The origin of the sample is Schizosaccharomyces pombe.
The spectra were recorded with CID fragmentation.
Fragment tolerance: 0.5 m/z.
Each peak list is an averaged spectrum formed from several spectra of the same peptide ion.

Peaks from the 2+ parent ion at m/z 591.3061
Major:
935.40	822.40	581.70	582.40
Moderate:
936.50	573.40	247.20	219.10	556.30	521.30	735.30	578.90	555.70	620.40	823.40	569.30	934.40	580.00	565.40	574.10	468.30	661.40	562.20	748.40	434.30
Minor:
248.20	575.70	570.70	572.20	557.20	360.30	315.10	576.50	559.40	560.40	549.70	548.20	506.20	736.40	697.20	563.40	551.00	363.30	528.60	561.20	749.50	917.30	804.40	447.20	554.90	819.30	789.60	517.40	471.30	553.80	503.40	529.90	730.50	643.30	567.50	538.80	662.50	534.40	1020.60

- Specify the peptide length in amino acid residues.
  It has 11 residues.

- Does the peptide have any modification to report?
  No, none.

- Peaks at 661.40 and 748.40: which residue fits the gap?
  Delta = 87.00; match: serine (S) (residue mass 87.03).

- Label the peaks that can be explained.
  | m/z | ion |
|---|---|
| 219.10 | a2 |
| 247.20 | b2 |
| 360.30 | b3 |
| 363.30 | y3 |
| 434.30 | y4 |
| 447.20 | b4 |
| 521.30 | y5 |
| 562.20 | b5 |
| 582.40 | prec-H2O^2 |
| 620.40 | y6 |
| 643.30 | b6-H2O |
| 661.40 | b6 |
| 662.50 | b6 isotope |
| 730.50 | b7-H2O |
| 735.30 | y7 |
| 736.40 | y7 isotope |
| 748.40 | b7 |
| 749.50 | b7 isotope |
| 804.40 | y8-H2O |
| 819.30 | b8 |
| 822.40 | y8 |
| 823.40 | y8 isotope |
| 934.40 | b9 |
| 935.40 | y9 |
| 936.50 | y9 isotope |

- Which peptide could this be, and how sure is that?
  1. FVISDVSADTK, near certain, 99%

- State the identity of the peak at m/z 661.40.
  Identity of m/z 661.40: b6 - the first 6 residues (FVISDV), charge 1+.